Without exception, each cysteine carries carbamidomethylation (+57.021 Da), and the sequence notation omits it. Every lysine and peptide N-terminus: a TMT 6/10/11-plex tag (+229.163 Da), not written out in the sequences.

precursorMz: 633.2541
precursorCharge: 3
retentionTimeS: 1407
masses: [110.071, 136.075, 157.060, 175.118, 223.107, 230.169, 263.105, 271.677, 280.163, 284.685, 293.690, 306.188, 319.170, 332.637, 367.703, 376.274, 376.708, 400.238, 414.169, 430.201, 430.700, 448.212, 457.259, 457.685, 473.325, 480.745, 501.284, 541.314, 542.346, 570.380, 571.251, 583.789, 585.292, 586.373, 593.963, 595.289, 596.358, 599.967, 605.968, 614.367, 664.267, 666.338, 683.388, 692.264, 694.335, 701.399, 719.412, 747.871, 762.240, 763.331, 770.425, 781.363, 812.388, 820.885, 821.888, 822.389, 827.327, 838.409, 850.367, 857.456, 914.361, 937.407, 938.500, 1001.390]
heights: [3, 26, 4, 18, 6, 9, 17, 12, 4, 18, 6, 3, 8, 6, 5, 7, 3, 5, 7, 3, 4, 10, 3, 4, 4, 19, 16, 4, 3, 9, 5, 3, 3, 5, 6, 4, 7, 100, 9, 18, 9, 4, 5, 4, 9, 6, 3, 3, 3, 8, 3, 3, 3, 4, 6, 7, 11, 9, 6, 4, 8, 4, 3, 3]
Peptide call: TT[Phospho]SLSSSYS[Phospho]M[Oxidation]EGSR
Chance of being right: 35%
Alternatives: T[Phospho]TSLSSSYS[Phospho]M[Oxidation]EGSR, 30%; TTS[Phospho]LSSSYS[Phospho]M[Oxidation]EGSR, 30%
The site of the modification is ambiguous.
Source protein: Protein NDRG2 (ndrg2, Q5PR98) | Protein positions: 328-341
Fragment matches, assuming the first:
136.075	immonium Y
175.118	y1
614.367	b4-H3PO4
501.284	b3-H3PO4
827.327	y7-H3PO4
448.212	y4
230.169	whole tag
664.267	y6-H3PO4
694.335	b4-H2O
319.170	y3
914.361	y8-H3PO4
414.169	y7-H3PO4++
332.637	y6-H3PO4++
701.399	b5-H3PO4
457.685	y8-H3PO4++
781.363	b5-H2O
762.240	y6
430.201	y4-H2O
1001.390	y9-H3PO4

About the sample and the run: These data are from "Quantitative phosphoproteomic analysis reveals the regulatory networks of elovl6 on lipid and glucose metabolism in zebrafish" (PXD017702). Organism of origin: Danio rerio. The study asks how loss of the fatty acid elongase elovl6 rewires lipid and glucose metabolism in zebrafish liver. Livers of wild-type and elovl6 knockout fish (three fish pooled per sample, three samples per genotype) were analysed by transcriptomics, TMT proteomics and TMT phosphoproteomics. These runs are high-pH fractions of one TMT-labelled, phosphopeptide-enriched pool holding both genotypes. Experimental condition: material: liver; extract: IMAC phosphopeptide enrichment; tmt mix: wild type and elovl6 knockout livers. The protease here was trypsin. Data were collected with HCD fragmentation on Q Exactive Plus.